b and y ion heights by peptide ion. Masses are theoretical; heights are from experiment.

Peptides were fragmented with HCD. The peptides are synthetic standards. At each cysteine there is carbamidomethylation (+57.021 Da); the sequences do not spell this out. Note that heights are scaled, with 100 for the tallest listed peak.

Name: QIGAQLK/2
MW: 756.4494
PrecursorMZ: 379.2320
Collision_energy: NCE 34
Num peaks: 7
147.1128 84 y1
242.1499 11 b2
260.1969 70 y2
299.1714 3 b3
388.2554 18 y3
459.2926 6 y4
516.3140 100 y5

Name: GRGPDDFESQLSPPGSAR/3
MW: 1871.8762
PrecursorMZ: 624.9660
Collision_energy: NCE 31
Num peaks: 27
175.1190 7 y1
214.1299 1 b2
244.1348 8 y5 2+
292.6612 39 y6 2+
336.1772 8 y7 2+
373.1668 2 b7 2+
390.2096 5 y4
437.6881 11 b8 2+
481.2041 6 b9 2+
483.2310 6 b5
487.2623 36 y5
545.2334 2 b10 2+
584.3151 100 y6
598.2579 22 b6
601.7755 4 b11 2+
645.2914 2 b12 2+
671.3471 78 y7
745.3264 14 b7
784.4312 25 y8
814.3710 2 b16 2+
874.3690 27 b8
912.4897 2 y9
961.4010 9 b9
999.5218 2 y10
1089.4596 21 b10
1202.5437 2 b11
1289.5757 6 b12

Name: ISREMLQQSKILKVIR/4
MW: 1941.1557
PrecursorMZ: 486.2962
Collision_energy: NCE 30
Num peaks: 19
175.1190 88 y1
201.1234 46 b2
288.2030 21 y2
365.6995 7 b6 2+
387.2714 19 y3
401.2168 25 b10 3+
429.7287 6 b7 2+
478.8344 26 y8 2+
515.3664 12 y4
542.8637 40 y9 2+
581.3538 11 y14 3+
601.3215 15 b10 2+
606.8929 22 y10 2+
610.3645 100 y15 3+
617.3076 50 b5
628.4504 10 y5
657.8635 10 b11 2+
730.3916 42 b6
858.4502 11 b7

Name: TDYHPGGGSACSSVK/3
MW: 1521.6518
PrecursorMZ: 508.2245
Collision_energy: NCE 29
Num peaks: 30
147.1128 13 y1
217.0819 41 b2
246.1812 4 y2
290.6416 8 y5 2+
326.1602 7 y6 2+
333.2133 6 y3
336.1428 3 b6 2+
364.6536 2 b7 2+
369.6762 3 y7 2+
393.1643 3 b8 2+
420.2453 19 y4
436.6803 3 b9 2+
455.2084 2 y10 2+
472.1989 2 b10 2+
503.7347 68 y11 2+
517.2042 15 b4
552.2142 2 b11 2+
572.2642 19 y12 2+
580.2759 44 y5
651.3130 21 y6
653.7959 62 y13 2+
711.3093 100 y14 2+
738.3451 5 y7
785.3213 8 b8
795.3665 3 y8
852.3880 9 y9
872.3533 7 b9
909.4095 10 y10
943.3904 3 b10
1006.4622 71 y11

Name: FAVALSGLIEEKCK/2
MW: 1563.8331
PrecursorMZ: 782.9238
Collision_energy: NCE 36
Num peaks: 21
147.1128 10 y1
219.1128 100 b2
307.1435 32 y2
318.1812 56 b3
389.2183 23 b4
435.2384 31 y3
488.7602 2 y8 2+
532.2762 6 y9 2+
564.2810 27 y4
588.8183 5 y10 2+
589.3344 2 b6
624.3369 6 y11 2+
646.3559 2 b7
693.3236 31 y5
806.4077 24 y6
919.4918 8 y7
976.5132 28 y8
1063.5452 57 y9
1176.6293 23 y10
1247.6664 25 y11
1346.7349 5 y12

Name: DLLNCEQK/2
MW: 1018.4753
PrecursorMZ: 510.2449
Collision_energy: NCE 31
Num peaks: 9
147.1128 18 y1
229.1183 66 b2
275.1714 10 y2
342.2024 5 b3
396.1895 14 y6 2+
404.2140 6 y3
564.2446 27 y4
678.2875 87 y5
791.3716 100 y6

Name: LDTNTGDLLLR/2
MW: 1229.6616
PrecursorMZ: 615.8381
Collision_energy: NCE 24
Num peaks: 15
175.1190 40 y1
229.1183 87 b2
288.2030 22 y2
330.1660 27 b3
401.2871 18 y3
444.2089 11 b4
501.7826 55 y9 2+
514.3712 18 y4
545.2566 23 b5
629.3981 26 y5
686.4196 100 y6
787.4672 65 y7
901.5101 50 y8
1002.5579 63 y9
1117.5848 20 y10

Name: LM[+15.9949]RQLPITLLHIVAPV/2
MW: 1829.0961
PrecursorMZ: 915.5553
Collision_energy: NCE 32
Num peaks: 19
215.1390 20 y2
286.1761 5 y3
417.2278 1 b3
485.2811 12 b8 2+
498.3286 1 y5
541.8232 23 b9 2+
598.3652 11 b10 2+
635.3875 14 y6
658.3705 6 b5
666.8947 100 b11 2+
723.4367 55 b12 2+
772.9709 37 b13 2+
808.4894 23 b14 2+
868.5073 3 b7
969.5550 4 b8
1082.6390 9 b9
1195.7231 50 b10
1332.7820 3 b11
1615.9717 2 b14

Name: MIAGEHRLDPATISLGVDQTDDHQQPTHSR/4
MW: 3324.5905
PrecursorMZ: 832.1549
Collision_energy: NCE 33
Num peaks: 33
175.1190 28 y1
245.1318 41 b2
262.1510 24 y2
316.1689 14 b3
399.2099 11 y3
495.7468 20 y8 2+
500.2576 8 y4
512.2557 47 b9 2+
553.2603 10 y9 2+
560.7820 13 b10 2+
596.3006 28 b11 2+
597.3104 100 y5
646.8244 44 b12 2+
661.2976 10 y11 2+
703.3665 10 b13 2+
746.8824 12 b14 2+
779.3777 42 b22 3+
782.8404 30 y13 2+
795.3930 15 b7
831.9352 21 b16 2+
853.4275 34 y7
860.8853 87 y15 2+
910.4365 8 b25 3+
917.4274 29 y16 2+
942.1289 12 y25 3+
942.7874 12 b26 3+
960.9434 47 y17 2+
990.4864 26 y8
1023.5040 45 b9
1027.8292 26 y28 3+
1105.5133 11 y9
1152.0542 11 y21 2+
1220.5403 14 y10

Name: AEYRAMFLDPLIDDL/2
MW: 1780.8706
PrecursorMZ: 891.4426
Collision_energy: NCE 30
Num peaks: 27
132.1019 5 y1
201.0870 3 b2
247.1288 14 y2
362.1558 6 y3
364.1503 1 b3
435.2024 1 b7 2+
475.2399 7 y4
491.7444 1 b8 2+
520.2514 4 b4
549.2579 14 b9 2+
588.3239 1 y5
591.2885 2 b5
597.7842 17 b10 2+
654.3263 4 b11 2+
685.3767 19 y6
710.8683 1 b12 2+
722.3290 12 b6
800.4036 3 y7
869.3975 12 b7
982.4815 24 b8
1097.5084 100 b9
1194.5612 3 b10
1307.6453 36 b11
1418.7349 1 y12
1420.7294 7 b12
1535.7562 2 b13
1650.7832 1 b14

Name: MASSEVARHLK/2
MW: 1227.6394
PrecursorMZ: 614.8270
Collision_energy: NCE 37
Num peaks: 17
147.1128 62 y1
203.0849 81 b2
260.1969 18 y2
290.1169 25 b3
397.2558 14 y3
470.2722 11 y8 2+
513.7881 32 y9 2+
549.3067 33 y10 2+
553.3569 13 y4
624.3940 47 y5
723.4624 46 y6
832.3982 39 b8
852.5050 28 y7
939.5370 43 y8
969.4571 35 b9
1026.5691 100 y9
1097.6062 43 y10

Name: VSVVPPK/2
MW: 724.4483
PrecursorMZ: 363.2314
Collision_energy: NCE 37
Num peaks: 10
147.1128 7 y1
187.1077 15 b2
220.6470 1 y4 2+
244.1656 52 y2
286.1761 3 b3
341.2183 100 y3
385.2445 1 b4
440.2867 4 y4
539.3552 1 y5
626.3872 2 y6

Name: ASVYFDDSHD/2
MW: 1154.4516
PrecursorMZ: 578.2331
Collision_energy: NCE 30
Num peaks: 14
134.0448 8 y1
159.0764 15 b2
258.1448 10 b3
271.1037 21 y2
358.1357 17 y3
421.2082 3 b4
449.6643 8 y7 2+
473.1627 13 y4
499.1985 3 y8 2+
588.1896 32 y5
735.2580 79 y6
898.3214 100 y7
997.3898 13 y8
1084.4218 3 y9